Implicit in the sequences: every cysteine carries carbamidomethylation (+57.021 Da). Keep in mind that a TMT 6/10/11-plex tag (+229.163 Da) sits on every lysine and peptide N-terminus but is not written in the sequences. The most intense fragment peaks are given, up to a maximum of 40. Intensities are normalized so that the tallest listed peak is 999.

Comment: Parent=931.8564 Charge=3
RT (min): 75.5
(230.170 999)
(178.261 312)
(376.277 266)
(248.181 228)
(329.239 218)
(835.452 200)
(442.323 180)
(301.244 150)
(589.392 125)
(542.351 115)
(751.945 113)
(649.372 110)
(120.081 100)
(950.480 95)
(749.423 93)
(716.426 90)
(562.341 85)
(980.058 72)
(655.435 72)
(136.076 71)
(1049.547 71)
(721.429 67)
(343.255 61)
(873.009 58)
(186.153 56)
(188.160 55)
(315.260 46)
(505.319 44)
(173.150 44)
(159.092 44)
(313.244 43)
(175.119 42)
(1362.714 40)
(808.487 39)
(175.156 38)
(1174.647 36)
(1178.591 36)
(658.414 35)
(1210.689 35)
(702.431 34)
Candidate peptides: {"VLFCPVKEALEVDWSGEK": "99%"}
Elemental formula: C120[13C]12H208N25[15N]3O35S
Mass error: +2.9 ppm
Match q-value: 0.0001
Neutral mass: 2792.547 Da
Fragment ions: y_1 = 376.28; y_2 = 505.32; y_3 = 562.34; y_4 = 649.37; y_5 = 835.45; y_6 = 950.48; y_7 = 1049.55; y_8 = 1178.59; y_10 = 1362.71; b_1 = 329.24; b_2 = 442.32; b_3 = 589.39; b_4 = 749.42; b_8²⁺ = 716.43; b_9²⁺ = 751.95; b_10²⁺ = 808.49; b_11²⁺ = 873.01; b_13²⁺ = 980.06; a_1 = 301.24; a_4 = 721.43; immonium F = 120.08; immonium W = 159.09; tag ion = 230.17

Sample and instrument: The sample material stems from Cricetulus griseus. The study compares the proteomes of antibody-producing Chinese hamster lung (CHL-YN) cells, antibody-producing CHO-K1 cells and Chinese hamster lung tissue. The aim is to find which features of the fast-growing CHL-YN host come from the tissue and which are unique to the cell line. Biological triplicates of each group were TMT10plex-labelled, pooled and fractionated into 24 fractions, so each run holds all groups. Conditions of this sample: tmt channels: CHO-K1-IgG cells, CHL-YN-IgG cells, lung tissue (triplicates); fraction: 24. The protease used was trypsin. Acquired on Orbitrap Fusion Lumos with HCD.